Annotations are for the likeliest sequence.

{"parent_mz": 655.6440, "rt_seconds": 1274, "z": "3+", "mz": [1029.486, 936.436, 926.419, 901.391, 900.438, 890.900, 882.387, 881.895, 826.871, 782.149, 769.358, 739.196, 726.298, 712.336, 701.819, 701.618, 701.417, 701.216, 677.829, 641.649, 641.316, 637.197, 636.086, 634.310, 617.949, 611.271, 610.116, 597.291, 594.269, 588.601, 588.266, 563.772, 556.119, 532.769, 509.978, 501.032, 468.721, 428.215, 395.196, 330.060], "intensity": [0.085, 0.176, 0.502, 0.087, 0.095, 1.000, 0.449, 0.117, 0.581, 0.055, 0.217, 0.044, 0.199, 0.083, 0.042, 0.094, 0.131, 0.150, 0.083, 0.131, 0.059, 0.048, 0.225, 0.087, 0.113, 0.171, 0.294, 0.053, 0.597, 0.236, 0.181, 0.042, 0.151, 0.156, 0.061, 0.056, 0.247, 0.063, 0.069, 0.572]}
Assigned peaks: {"y15^2": 890.900, "y15^3": 594.269, "y14^2": 826.871, "y16^2": 926.419, "y15-NH3^2": 882.387, "y8^2": 468.721, "y13^2": 769.358, "y6": 726.298, "y8": 936.436, "y5": 611.271, "y9^2": 532.769, "y15-H2O^2": 881.895, "y16^3": 617.949, "b16^2": 900.438, "b8": 901.391, "precursor-CH4SO^3": 634.310, "b9": 1029.486, "b12^2": 677.829, "y12^2": 712.336, "y3": 395.196, "b4": 428.215, "y10^2": 597.291, "b10^2": 563.772}
Candidate peptides:
1. IAQDNETEKPIDSETKM[Oxidation] (prob. 99%)
Modified residues: oxidation on M17
Monoisotopic mass: 1963.9045 Da
Error: +2.9 ppm
Explained intensity: 68%
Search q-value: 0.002
Protein match: Excitatory amino acid transporter 1 (SLC1A3, P43003)
Stretches of unproven order: E6-T7, S13-E14, T15-K16

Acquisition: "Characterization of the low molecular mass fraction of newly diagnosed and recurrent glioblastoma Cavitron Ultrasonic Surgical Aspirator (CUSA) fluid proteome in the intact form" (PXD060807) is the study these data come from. The sample material stems from Homo sapiens. The sample: material: CUSA fluid from tumor core; clinical group: recurrent glioblastoma; extract: <10 kDa filtrate, intact peptides (FASP); pooling: pooled across patients. Take into account that no protease digestion was applied to these peptides. Source instrument: LTQ Orbitrap Elite.